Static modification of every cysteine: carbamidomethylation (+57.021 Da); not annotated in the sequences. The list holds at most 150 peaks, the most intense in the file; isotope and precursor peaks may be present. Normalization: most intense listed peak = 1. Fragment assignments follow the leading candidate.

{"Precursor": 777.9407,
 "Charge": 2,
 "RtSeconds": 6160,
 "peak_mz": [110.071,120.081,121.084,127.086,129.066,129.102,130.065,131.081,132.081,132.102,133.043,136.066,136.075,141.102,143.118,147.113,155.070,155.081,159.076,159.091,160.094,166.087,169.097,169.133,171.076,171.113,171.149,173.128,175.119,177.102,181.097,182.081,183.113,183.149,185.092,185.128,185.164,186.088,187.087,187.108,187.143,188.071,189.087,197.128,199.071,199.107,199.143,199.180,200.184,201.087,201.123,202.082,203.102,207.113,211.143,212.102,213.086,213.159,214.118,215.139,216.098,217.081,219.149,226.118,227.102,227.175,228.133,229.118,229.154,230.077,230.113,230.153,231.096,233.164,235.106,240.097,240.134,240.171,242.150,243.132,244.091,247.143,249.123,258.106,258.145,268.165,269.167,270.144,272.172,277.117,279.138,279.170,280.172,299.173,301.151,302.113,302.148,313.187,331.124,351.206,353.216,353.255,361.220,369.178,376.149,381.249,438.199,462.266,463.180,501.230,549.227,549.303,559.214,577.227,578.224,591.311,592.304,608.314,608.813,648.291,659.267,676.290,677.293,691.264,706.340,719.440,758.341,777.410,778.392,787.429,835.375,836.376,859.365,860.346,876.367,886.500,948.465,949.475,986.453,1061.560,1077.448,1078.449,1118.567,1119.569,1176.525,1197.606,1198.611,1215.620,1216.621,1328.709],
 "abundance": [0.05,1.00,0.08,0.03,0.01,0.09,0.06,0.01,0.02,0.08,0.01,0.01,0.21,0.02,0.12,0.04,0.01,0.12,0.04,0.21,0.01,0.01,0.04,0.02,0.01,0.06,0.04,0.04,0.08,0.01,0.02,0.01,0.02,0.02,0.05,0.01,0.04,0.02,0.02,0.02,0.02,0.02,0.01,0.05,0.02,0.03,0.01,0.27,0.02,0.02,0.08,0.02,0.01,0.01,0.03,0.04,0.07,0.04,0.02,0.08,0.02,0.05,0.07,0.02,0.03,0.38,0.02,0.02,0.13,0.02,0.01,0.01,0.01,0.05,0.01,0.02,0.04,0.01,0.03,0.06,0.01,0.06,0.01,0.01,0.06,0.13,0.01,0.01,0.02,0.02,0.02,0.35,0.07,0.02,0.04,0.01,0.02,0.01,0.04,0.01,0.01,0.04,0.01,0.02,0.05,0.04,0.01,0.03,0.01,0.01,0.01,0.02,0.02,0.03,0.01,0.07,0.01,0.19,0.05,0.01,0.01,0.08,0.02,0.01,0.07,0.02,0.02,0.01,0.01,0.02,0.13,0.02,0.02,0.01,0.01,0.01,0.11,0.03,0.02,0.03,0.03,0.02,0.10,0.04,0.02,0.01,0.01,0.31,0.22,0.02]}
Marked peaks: 175.119 = y1 +R, 361.220 = y3 +SV, 462.266 = y4 +T, 591.311 = y5 +E, 706.340 = y6 +D, 835.375 = y7 +E, 948.465 = y8 +L, 1061.560 = y9 +L, 1118.567 = y10 +G, 1215.620 = y11 +P, 608.314 = y11^2, 1328.709 = y12 +I, 227.175 = b2 +IL, 1197.606 = y11-H2O, 199.180 = a2, 268.165 = int(IPG), 381.249 = int(LIPG), 200.184 = a2 iso1, 269.167 = int(IPG) iso1, 608.813 = y11^2 iso1, 836.376 = y7 iso1, 949.475 = y8 iso1, 1119.569 = y10 iso1, 1198.611 = y11-H2O iso1, 1216.621 = y11 iso1
Ranking:
- ILIPGLLEDETSVR [very high]
Chemical formula: C69H119N17O23; Precursor error: +0.2 ppm; Backbone bonds with an ion: 11 of 13; Taxon: Danio rerio

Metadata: Derived from Danio rerio. The sample: material: whole larvae; time: 6 days post fertilization. Protease for the digest: trypsin. Measurements were performed with Q Exactive as the instrument.